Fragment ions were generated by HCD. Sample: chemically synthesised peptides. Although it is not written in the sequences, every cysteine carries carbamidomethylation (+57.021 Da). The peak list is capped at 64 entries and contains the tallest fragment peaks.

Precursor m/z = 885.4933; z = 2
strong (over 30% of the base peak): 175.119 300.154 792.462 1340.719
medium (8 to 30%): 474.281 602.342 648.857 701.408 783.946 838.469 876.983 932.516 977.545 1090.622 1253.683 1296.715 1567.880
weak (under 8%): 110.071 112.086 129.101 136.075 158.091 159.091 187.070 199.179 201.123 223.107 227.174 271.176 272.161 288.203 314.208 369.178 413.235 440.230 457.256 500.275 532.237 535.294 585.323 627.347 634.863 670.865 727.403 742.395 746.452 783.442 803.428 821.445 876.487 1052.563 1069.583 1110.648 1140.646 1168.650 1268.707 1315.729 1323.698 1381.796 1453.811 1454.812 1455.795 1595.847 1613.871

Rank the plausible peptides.
ADLLSYLRHVQWLR
P(correct): 0.99

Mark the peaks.
m/z 110.071: imm. H
m/z 112.086: imm. R-NH3
m/z 136.075: imm. Y
m/z 158.091: y1-NH3
m/z 159.091: imm. W
m/z 175.119: y1
m/z 187.070: b2
m/z 199.179: internal LL-CO
m/z 201.123: internal LS
m/z 227.174: internal LL
m/z 271.176: y2-NH3
m/z 272.161: a3
m/z 288.203: y2
m/z 300.154: b3
m/z 314.208: internal LLS
m/z 413.235: b4
m/z 457.256: y3-NH3
m/z 474.281: y3
m/z 500.275: b5
m/z 535.294: b9^2+
m/z 602.342: y4
m/z 627.347: y9-NH3^2+
m/z 648.857: b11^2+
m/z 670.865: y10-NH3^2+
m/z 701.408: y5
m/z 727.403: y11-NH3^2+
m/z 783.946: y12-NH3^2+
m/z 792.462: y12^2+
m/z 821.445: y6-NH3
m/z 838.469: y6
m/z 876.487: prec-H2O^2+
m/z 876.983: prec-NH3^2+
m/z 932.516: b8
m/z 977.545: y7-NH3
m/z 1052.563: b9-NH3
m/z 1069.583: b9
m/z 1090.622: y8-NH3
m/z 1140.646: a10
m/z 1168.650: b10
m/z 1253.683: y9-NH3
m/z 1268.707: a11
m/z 1296.715: b11
m/z 1340.719: y10-NH3
m/z 1453.811: y11-NH3
m/z 1454.812: y11-NH3 iso1
m/z 1567.880: a13
m/z 1595.847: b13

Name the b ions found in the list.
b2, b3, b4, b5, b8, b9, b10, b11 and b13.

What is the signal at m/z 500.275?
What appears at m/z 500.275 is b5, namely the first 5 residues (ADLLS), charge 1+.

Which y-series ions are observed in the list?
y1, y2, y3, y4, y5, y6 and y12.

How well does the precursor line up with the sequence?
The calculated m/z is 885.4941, so the error is -0.9 ppm.